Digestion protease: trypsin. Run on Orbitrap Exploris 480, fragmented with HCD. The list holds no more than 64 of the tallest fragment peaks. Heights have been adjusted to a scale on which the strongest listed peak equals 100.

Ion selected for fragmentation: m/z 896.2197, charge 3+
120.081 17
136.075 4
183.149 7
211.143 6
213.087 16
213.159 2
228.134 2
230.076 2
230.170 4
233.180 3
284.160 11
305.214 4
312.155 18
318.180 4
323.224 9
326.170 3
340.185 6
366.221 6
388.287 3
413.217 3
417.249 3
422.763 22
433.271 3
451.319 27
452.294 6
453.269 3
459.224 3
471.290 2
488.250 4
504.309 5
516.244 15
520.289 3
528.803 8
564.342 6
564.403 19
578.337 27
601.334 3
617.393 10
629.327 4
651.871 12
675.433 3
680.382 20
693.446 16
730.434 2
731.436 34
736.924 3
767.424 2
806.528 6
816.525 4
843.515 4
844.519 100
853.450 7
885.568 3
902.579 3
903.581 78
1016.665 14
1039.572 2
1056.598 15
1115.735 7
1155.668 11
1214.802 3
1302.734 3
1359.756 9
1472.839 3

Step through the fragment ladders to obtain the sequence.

The precursor is at m/z 896.2197, its charge is 3+, and its neutral mass is 2685.637 Da.

Stepping through the y ions from the C-terminus, beginning from water plus a proton (19.018):
y1 451.319: +432.301 = K(+304.21)
y2 564.403: +113.084 = L/I
y3 693.446: +129.043 = E
y4 806.528: +113.082 = L/I
y5 903.581: +97.053 = P
y6 1016.665: +113.084 = L/I
y7 1115.735: +99.070 = V
y8 1214.802: +99.067 = V
The gap from the last y ion to the whole peptide (MH+) is 1471.84, which corresponds to a gap, not read here

b ions in order from the N-terminus, measured from a proton (1.007):
b1 433.271: +432.264 = Q with the terminal +304.21
b2 504.309: +71.038 = A
b3 617.393: +113.084 = L/I
b4 731.436: +114.043 = N
b5 844.519: +113.083 = L/I
b7 1056.598: +212.079 = possibly D + P
b8 1155.668: +99.070 = V
b9 1302.734: +147.066 = F
b10 1359.756: +57.022 = G
b11 1472.839: +113.083 = L/I

Result: (+304.21)-QALNL<212.079>VFGLVVLPLELK(+304.21), incomplete where a mass is shown. Any L could be I.

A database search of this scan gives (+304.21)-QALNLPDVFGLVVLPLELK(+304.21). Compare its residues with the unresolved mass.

- PD: calculated 212.080, observed 212.079
Whole peptide: calculated 2685.633 Da, measured 2685.637.

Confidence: 0.99
Peak labels:
451.32	y1
564.40	y2
693.45	y3
806.53	y4
903.58	y5
452.29	y5²⁺
1016.67	y6
1115.74	y7
1214.80	y8
433.27	b1
504.31	b2
617.39	b3
731.44	b4
844.52	b5
1056.60	b7
1155.67	b8
1302.73	b9
1359.76	b10
1472.84	b11
675.43	y3-H2O
885.57	y5-H2O
1039.57	b7-NH3
816.53	a5
183.15	internal LP-CO
211.14	internal LP
213.09	internal PD
213.16	internal LV
228.13	internal LN
312.16	internal PDV
318.18	internal FGL
326.17	internal LPD
340.19	internal PLE
417.25	internal VFGL
453.27	internal LPLE
459.22	internal PDVF
516.24	internal PDVFG
629.33	internal PDVFGL
120.08	imm F
305.21	intact tag